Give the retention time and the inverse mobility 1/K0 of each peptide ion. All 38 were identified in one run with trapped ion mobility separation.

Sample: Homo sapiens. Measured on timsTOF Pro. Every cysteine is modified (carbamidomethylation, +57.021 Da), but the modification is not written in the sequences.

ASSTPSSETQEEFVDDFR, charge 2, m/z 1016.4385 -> 1/K0 1.152, RT 57.5 min
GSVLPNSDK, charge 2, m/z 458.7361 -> 1/K0 0.802, RT 21.4 min
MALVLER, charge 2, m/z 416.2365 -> 1/K0 0.783, RT 45.0 min
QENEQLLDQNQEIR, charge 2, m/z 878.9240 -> 1/K0 1.071, RT 41.9 min
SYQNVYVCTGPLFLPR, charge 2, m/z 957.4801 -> 1/K0 1.146, RT 78.0 min
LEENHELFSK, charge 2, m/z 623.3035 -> 1/K0 0.928, RT 30.6 min
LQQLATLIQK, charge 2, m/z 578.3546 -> 1/K0 0.922, RT 53.4 min
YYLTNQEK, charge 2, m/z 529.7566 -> 1/K0 0.882, RT 24.5 min
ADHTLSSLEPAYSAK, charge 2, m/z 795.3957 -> 1/K0 1.056, RT 41.6 min
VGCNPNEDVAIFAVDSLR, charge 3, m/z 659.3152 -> 1/K0 0.928, RT 79.2 min
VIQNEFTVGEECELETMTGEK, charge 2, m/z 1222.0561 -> 1/K0 1.282, RT 76.2 min
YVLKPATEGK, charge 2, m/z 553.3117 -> 1/K0 0.948, RT 22.5 min
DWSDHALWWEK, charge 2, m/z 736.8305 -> 1/K0 0.992, RT 68.7 min
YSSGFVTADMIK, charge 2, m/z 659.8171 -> 1/K0 0.967, RT 57.2 min
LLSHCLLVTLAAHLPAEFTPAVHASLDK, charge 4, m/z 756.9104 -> 1/K0 1.013, RT 90.4 min
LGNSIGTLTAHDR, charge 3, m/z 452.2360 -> 1/K0 0.795, RT 33.5 min
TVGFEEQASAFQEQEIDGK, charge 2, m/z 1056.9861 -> 1/K0 1.184, RT 60.6 min
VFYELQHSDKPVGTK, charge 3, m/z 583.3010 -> 1/K0 0.858, RT 34.5 min
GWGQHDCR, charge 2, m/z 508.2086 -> 1/K0 0.842, RT 3.9 min
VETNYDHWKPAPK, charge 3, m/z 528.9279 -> 1/K0 0.837, RT 29.0 min
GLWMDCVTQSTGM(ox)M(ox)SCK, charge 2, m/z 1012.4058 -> 1/K0 1.159, RT 55.9 min
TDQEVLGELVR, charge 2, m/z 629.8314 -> 1/K0 0.949, RT 57.8 min
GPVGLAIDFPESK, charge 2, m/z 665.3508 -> 1/K0 0.955, RT 68.0 min
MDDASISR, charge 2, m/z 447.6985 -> 1/K0 0.799, RT 20.9 min
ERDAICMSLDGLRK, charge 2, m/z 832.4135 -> 1/K0 1.116, RT 74.6 min
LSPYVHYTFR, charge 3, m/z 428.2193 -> 1/K0 0.795, RT 45.3 min
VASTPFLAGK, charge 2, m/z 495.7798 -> 1/K0 0.820, RT 40.9 min
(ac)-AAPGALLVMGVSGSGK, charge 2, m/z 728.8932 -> 1/K0 1.069, RT 85.6 min
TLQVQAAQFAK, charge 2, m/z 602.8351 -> 1/K0 0.917, RT 44.0 min
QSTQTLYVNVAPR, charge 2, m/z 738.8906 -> 1/K0 1.015, RT 46.6 min
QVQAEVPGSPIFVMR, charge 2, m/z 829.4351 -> 1/K0 1.067, RT 70.0 min
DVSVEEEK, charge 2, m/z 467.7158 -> 1/K0 0.810, RT 20.5 min
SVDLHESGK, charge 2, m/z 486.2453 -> 1/K0 0.820, RT 11.2 min
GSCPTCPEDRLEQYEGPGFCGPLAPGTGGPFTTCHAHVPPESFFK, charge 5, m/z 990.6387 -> 1/K0 1.102, RT 77.1 min
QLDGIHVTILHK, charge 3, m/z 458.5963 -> 1/K0 0.788, RT 45.4 min
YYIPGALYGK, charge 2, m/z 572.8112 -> 1/K0 0.905, RT 56.9 min
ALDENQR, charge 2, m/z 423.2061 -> 1/K0 0.763, RT 3.2 min
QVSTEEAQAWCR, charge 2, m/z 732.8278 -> 1/K0 0.981, RT 36.4 min